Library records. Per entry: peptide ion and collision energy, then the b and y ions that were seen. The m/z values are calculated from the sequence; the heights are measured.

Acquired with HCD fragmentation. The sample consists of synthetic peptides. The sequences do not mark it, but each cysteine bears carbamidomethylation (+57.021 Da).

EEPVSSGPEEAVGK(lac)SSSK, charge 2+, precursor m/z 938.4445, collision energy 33
- (147.113, 27%) = y1+
- (259.092, 51%) = b2+
- (321.177, 34%) = y3+
- (408.209, 31%) = y4+
- (665.346, 83%) = y6+
- (809.402, 73%) = y16++
- (835.452, 39%) = y8+
- (1190.590, 74%) = y11+
- (1247.611, 71%) = y12+
- (1334.643, 47%) = y13+
- (1421.675, 100%) = y14+

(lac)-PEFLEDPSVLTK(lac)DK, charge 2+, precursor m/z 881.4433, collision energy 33
- (147.113, 36%) = y1+
- (170.081, 38%) = b1+
- (299.124, 100%) = b2+
- (446.192, 28%) = b3+
- (462.256, 57%) = y3+
- (563.304, 21%) = y4+
- (676.388, 17%) = y5+
- (959.541, 28%) = y8+

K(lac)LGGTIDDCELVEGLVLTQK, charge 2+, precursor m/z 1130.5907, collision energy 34
- (147.113, 28%) = y1+
- (275.171, 31%) = y2+
- (314.207, 57%) = b2+
- (371.229, 62%) = b3+
- (376.219, 100%) = y3+
- (428.250, 10%) = b4+
- (489.303, 100%) = y4+
- (529.298, 11%) = b5+
- (588.372, 47%) = y5+
- (701.456, 16%) = y6+
- (757.409, 10%) = b7+
- (758.477, 61%) = y7+
- (887.520, 61%) = y8+
- (986.588, 44%) = y9+
- (1099.672, 14%) = y10+
- (1228.715, 10%) = y11+

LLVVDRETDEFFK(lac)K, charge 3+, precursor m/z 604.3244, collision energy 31
- (147.113, 32%) = y1+
- (227.175, 84%) = b2+
- (326.244, 2%) = b3+
- (347.229, 25%) = y2+
- (413.245, 1%) = b7++
- (443.221, 1%) = y6++
- (494.297, 10%) = y3+
- (540.339, 1%) = b5+
- (636.317, 21%) = y9++
- (641.366, 10%) = y4+
- (659.338, 1%) = b11++
- (693.830, 5%) = y10++
- (743.365, 41%) = y11++
- (770.408, 7%) = y5+
- (792.899, 100%) = y12++
- (825.483, 1%) = b7+
- (849.441, 21%) = y13++
- (885.435, 3%) = y6+
- (986.483, 1%) = y7+
- (1041.557, 1%) = b9+
- (1115.526, 2%) = y8+
- (1386.654, 1%) = y10+

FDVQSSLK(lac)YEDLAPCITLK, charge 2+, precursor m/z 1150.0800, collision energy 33
- (147.113, 38%) = y1+
- (263.103, 100%) = b2+
- (361.245, 68%) = y3+
- (362.171, 32%) = b3+
- (474.329, 32%) = y4+
- (664.294, 14%) = b6+

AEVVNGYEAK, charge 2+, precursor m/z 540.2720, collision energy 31
- (147.113, 52%) = y1+
- (201.087, 100%) = b2+
- (218.150, 12%) = y2+
- (300.155, 30%) = b3+
- (347.193, 8%) = y3+
- (390.698, 2%) = y7++
- (399.224, 2%) = b4+
- (510.256, 3%) = y4+
- (567.277, 25%) = y5+
- (681.320, 67%) = y6+
- (733.352, 28%) = b7+
- (780.389, 51%) = y7+
- (862.394, 2%) = b8+
- (879.457, 30%) = y8+
- (933.431, 5%) = b9+
- (1008.500, 2%) = y9+

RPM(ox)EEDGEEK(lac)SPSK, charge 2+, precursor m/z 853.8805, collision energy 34
- (147.113, 33%) = y1+
- (234.145, 43%) = y2+
- (331.198, 100%) = y3+
- (418.230, 83%) = y4+
- (1376.563, 55%) = b11+

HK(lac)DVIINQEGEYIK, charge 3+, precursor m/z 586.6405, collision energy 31
- (147.113, 41%) = y1+
- (260.197, 20%) = y2+
- (276.642, 3%) = b4++
- (305.166, 2%) = y5++
- (333.184, 4%) = b5++
- (338.182, 15%) = b2+
- (389.727, 3%) = b6++
- (423.260, 16%) = y3+
- (433.716, 3%) = y7++
- (446.748, 1%) = b7++
- (453.209, 17%) = b3+
- (490.738, 2%) = y8++
- (510.777, 5%) = b8++
- (547.280, 7%) = y9++
- (552.278, 70%) = b4+
- (575.299, 4%) = b9++
- (609.324, 31%) = y5+
- (665.362, 100%) = b5+
- (668.331, 1%) = b11++
- (738.367, 20%) = y6+
- (749.862, 1%) = b12++
- (778.446, 25%) = b6+
- (806.404, 2%) = b13++
- (866.425, 8%) = y7+
- (892.489, 6%) = b7+
- (980.468, 22%) = y8+
- (1020.547, 1%) = b8+
- (1093.552, 3%) = y9+
- (1206.611, 1%) = b10+
- (1206.636, 1%) = y10+
- (1335.654, 1%) = b11+

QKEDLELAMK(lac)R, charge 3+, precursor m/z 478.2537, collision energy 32
- (175.119, 20%) = y1+
- (188.121, 1%) = y2++
- (251.119, 1%) = b4++
- (253.641, 5%) = y3++
- (257.161, 1%) = b2+
- (289.160, 7%) = y4++
- (307.661, 2%) = b5++
- (345.702, 5%) = y5++
- (372.182, 5%) = b6++
- (375.235, 22%) = y2+
- (386.203, 2%) = b3+
- (428.724, 3%) = b7++
- (464.243, 1%) = b8++
- (501.230, 6%) = b4+
- (506.276, 59%) = y3+
- (524.279, 1%) = y8++
- (577.313, 100%) = y4+
- (614.314, 5%) = b5+
- (690.397, 44%) = y5+
- (743.357, 13%) = b6+
- (819.439, 6%) = y6+
- (856.441, 4%) = b7+
- (927.478, 2%) = b8+
- (932.523, 1%) = y7+
- (1047.550, 1%) = y8+
- (1058.519, 1%) = b9+

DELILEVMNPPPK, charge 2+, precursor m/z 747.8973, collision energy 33
- (147.113, 100%) = y1+
- (244.166, 32%) = y2+
- (245.077, 92%) = b2+
- (341.218, 11%) = y3+
- (358.161, 39%) = b3+
- (438.271, 43%) = y4+
- (911.466, 21%) = y8+
- (1024.550, 36%) = y9+

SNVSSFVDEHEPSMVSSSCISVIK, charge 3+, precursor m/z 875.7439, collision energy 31
- (147.113, 33%) = y1+
- (202.082, 100%) = b2+
- (260.197, 8%) = y2+
- (301.151, 17%) = b3+
- (359.265, 4%) = y3+
- (360.210, 1%) = y6++
- (388.183, 6%) = b4+
- (446.297, 6%) = y4+
- (559.381, 4%) = y5+
- (697.855, 3%) = y13++
- (806.444, 7%) = y7+
- (830.905, 2%) = y15++
- (836.378, 3%) = b8+
- (893.476, 3%) = y8+
- (895.427, 7%) = y16++
- (980.508, 31%) = y9+
- (1002.474, 2%) = y18++
- (1076.008, 3%) = y19++
- (1079.577, 12%) = y10+
- (1102.480, 3%) = b10+
- (1119.525, 10%) = y20++
- (1163.041, 26%) = y21++
- (1210.617, 6%) = y11+
- (1212.575, 14%) = y22++
- (1297.649, 1%) = y12+
- (1394.702, 19%) = y13+
- (1415.607, 1%) = b13+
- (1523.744, 2%) = y14+
- (1546.648, 4%) = b14+